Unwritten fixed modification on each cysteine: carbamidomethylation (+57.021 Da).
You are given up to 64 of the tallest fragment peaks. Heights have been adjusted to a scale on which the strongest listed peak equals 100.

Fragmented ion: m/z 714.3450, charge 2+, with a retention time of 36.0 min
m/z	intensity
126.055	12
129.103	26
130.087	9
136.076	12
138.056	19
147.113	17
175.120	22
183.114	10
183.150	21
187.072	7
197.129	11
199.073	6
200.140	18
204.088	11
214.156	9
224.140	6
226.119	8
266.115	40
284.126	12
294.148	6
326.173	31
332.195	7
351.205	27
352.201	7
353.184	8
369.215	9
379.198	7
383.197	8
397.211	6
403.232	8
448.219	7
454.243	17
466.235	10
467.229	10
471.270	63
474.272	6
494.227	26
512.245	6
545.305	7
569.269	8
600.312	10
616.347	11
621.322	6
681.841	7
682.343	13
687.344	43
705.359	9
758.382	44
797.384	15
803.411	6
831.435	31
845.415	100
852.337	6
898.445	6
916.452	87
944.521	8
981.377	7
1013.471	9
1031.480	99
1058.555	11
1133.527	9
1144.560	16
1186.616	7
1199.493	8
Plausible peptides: {"EGPLDASASEPQAR": "very high"}
Modified residues: none; Molecular formula: C58H94N18O24; Calculated monoisotopic mass: 1426.6688 Da; Mass error: +4.6 ppm; Explained intensity: 59%; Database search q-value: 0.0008; Protein: calcium/calmodulin-dependent protein kinase (CAMKK2, A0A6J2BGV3); Taxon: Zalophus californianus; Stretches of unproven order: E1-G2, P11-A13
Fragment ions:
126.055	12	unassigned
129.103	26	unassigned
130.087	9	unassigned
136.076	12	unassigned
138.056	19	unassigned
147.113	17	unassigned
175.120	22	y1
183.114	10	unassigned
183.150	21	unassigned
187.072	7	b2
197.129	11	unassigned
199.073	6	unassigned
200.140	18	unassigned
204.088	11	unassigned
214.156	9	unassigned
224.140	6	unassigned
226.119	8	int(PQ)
266.115	40	b3-H2O
284.126	12	b3
294.148	6	unassigned
326.173	31	int(PLD)
332.195	7	unassigned
351.205	27	unassigned
352.201	7	unassigned
353.184	8	unassigned
369.215	9	a4
379.198	7	b4-H2O
383.197	8	int(GPLD)
397.211	6	b4
403.232	8	unassigned
448.219	7	unassigned
454.243	17	y4-NH3
466.235	10	unassigned
467.229	10	unassigned
471.270	63	y4
474.272	6	unassigned
494.227	26	b5-H2O
512.245	6	unassigned
545.305	7	unassigned
569.269	8	unassigned
600.312	10	y5
616.347	11	unassigned
621.322	6	unassigned
681.841	7	unassigned
682.343	13	unassigned
687.344	43	y6
705.359	9	unassigned
758.382	44	y7
797.384	15	unassigned
803.411	6	unassigned
831.435	31	unassigned
845.415	100	y8
852.337	6	unassigned
898.445	6	y9-H2O
916.452	87	y9
944.521	8	unassigned
981.377	7	unassigned
1013.471	9	y10-H2O
1031.480	99	y10
1058.555	11	unassigned
1133.527	9	unassigned
1144.560	16	y11
1186.616	7	unassigned
1199.493	8	unassigned

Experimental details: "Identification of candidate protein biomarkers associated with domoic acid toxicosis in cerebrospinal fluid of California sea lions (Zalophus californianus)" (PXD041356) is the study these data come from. Sampled organism(s): Zalophus californianus. Protease: trypsin. The mass spectrometer was Orbitrap Fusion Lumos.